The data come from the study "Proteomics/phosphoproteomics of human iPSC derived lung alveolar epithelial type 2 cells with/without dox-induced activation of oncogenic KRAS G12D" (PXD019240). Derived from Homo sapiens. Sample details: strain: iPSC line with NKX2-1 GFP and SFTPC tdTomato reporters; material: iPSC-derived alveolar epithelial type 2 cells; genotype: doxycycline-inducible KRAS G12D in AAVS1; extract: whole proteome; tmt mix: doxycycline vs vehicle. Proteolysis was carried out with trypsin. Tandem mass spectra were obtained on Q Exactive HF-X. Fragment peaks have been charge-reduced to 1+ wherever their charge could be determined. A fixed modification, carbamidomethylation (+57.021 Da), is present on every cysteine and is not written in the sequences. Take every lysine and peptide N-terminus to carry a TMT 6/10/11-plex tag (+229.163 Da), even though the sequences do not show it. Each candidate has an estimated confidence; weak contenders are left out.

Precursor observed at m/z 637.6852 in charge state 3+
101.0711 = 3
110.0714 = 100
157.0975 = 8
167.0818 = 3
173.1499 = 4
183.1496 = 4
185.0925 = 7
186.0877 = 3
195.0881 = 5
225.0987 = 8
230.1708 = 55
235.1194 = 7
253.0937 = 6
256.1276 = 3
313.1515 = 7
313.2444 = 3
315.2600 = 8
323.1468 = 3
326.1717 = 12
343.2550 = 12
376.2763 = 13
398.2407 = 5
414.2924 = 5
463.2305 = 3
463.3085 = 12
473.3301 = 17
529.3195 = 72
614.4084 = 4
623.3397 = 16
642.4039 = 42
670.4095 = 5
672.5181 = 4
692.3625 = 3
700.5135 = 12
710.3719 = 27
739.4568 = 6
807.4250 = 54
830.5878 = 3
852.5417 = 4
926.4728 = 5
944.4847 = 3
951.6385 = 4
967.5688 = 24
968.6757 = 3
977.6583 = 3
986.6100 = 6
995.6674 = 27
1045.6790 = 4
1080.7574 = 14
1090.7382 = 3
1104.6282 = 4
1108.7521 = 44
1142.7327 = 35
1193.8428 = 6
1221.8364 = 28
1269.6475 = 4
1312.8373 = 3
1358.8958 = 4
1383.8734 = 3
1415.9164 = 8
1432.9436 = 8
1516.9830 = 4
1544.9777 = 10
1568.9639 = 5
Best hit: IADIPIDHPSCSK, probability 0.99
PTMs: only the fixed ones; Chemical formula: C78[13C]8H141N19[15N]2O25S; Share of listed intensity explained: 64%; Cleavages seen: 12 of 12; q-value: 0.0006; Protein match: Smad nuclear-interacting protein 1 (SNIP1, Q8TAD8); Precursor neutral mass: 1910.034 Da
Annotation: 110.0714 [Imm-H], 157.0975 [int. PS-CO], 167.0818 [int. PS-H2O], 185.0925 [int. PS], 225.0987 [int. DH-CO], 230.1708 [whole tag], 235.1194 [int. HP], 253.0937 [int. DH], 315.2600 [a1], 326.1717 [int. DIP], 343.2550 [b1], 376.2763 [y1], 414.2924 [b2], 463.2305 [int. PIDH], 463.3085 [y2], 529.3195 [b3], 614.4084 [a4], 623.3397 [y3], 642.4039 [b4], 692.3625 [y4-H2O], 710.3719 [y4], 739.4568 [b5], 807.4250 [y5], 852.5417 [b6], 926.4728 [y6-H2O], 944.4847 [y6], 967.5688 [b7], 1104.6282 [b8], 1269.6475 [y9]